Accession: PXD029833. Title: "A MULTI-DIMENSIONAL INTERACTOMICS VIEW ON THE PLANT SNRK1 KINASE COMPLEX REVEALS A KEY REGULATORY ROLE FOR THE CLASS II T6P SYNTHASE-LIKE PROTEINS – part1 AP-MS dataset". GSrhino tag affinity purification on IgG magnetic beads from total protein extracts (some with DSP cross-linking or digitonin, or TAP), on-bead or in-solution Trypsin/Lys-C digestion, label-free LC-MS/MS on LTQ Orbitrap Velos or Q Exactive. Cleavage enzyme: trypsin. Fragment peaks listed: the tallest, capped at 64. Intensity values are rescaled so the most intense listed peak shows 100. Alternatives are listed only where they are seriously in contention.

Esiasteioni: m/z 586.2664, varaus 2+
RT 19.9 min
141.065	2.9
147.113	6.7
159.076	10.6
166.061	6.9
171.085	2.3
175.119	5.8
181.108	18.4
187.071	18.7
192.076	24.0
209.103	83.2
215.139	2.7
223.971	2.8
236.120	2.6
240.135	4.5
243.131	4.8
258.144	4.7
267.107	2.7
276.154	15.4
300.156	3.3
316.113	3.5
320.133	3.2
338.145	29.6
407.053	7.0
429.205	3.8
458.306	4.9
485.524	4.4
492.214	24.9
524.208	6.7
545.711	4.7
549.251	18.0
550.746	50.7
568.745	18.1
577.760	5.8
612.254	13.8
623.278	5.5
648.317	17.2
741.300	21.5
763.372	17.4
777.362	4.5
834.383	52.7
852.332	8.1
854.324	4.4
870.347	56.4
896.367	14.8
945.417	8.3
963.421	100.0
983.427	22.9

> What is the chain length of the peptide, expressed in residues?
A total of 11 residues.

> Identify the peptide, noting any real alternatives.
AHEGEVSGEEK [0.99]

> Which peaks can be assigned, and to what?
147.11 y1; 276.15 y2; 549.25 y5; 648.32 y6; 777.36 y7; 834.38 y8; 963.42 y9; 550.75 y10^2+; 209.10 b2; 338.15 b3; 524.21 b5; 623.28 b6; 896.37 b9; 258.14 y2-H2O; 945.42 y9-H2O; 320.13 b3-H2O; 181.11 a2; 159.08 int. EG-CO; 187.07 int. EG; 267.11 int. HE; 316.11 int. EGE

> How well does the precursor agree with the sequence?
The m/z calculates to 586.2649, so the error is +2.5 ppm.

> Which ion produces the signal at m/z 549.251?
At m/z 549.251 the ion is y5, which denotes the last 5 residues (SGEEK), charge 1+.